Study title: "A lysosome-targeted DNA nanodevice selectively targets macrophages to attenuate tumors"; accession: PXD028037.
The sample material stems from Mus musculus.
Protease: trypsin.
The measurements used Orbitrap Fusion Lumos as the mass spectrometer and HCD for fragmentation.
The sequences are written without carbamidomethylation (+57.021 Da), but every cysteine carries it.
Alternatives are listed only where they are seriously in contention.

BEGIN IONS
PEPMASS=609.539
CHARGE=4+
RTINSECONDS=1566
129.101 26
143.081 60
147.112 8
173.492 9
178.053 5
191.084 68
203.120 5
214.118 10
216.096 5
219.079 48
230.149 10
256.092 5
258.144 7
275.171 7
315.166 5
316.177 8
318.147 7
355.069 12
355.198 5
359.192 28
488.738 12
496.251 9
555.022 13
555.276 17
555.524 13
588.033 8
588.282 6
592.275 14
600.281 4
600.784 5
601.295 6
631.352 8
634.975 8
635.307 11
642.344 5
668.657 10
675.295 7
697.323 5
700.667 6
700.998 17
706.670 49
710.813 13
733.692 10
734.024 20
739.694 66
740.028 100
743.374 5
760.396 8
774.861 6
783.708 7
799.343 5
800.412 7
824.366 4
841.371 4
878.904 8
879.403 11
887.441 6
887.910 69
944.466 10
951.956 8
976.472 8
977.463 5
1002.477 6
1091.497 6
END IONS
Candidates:
#1 SMVNTKPEKAEEDSEEAREQK, near certain
Intensity explained: 70%
Bond coverage: 14 of 20
Source protein: Hsp90 co-chaperone Cdc37 (Cdc37, Q61081)
Protein positions: 128-148
Assignments: 129.10 y1-H2O; 147.11 y1; 191.08 a2; 214.12 internal-VN; 216.10 internal-NT; 219.08 b2; 230.15 internal-TK; 258.14 y2-NH3; 275.17 y2; 315.17 internal-VNT; 316.18 y5 2+; 318.15 b3; 355.20 internal-KPE; 488.74 y8 2+; 555.02 y19 4+; 555.28 internal-PEKAE; 592.28 y15 3+; 631.35 y5; 634.98 y16 3+; 635.31 y16 3+ isotope; 668.66 y17 3+; 675.30 y11 2+; 706.67 y18 3+; 710.81 y12 2+; 739.69 y19 3+; 740.03 y19 3+ isotope; 743.37 y6-NH3; 760.40 y6; 774.86 y13 2+; 878.90 y15-H2O 2+; 879.40 y15-NH3 2+; 887.91 y15 2+; 951.96 y16 2+; 976.47 y8; 1002.48 y17 2+; 1091.50 y9
Likely interfering peptide: GSEGSGTSPVPDK [z=2] - 359.19 y3; 642.34 y6; 800.41 y8; 887.44 y9; 944.47 y10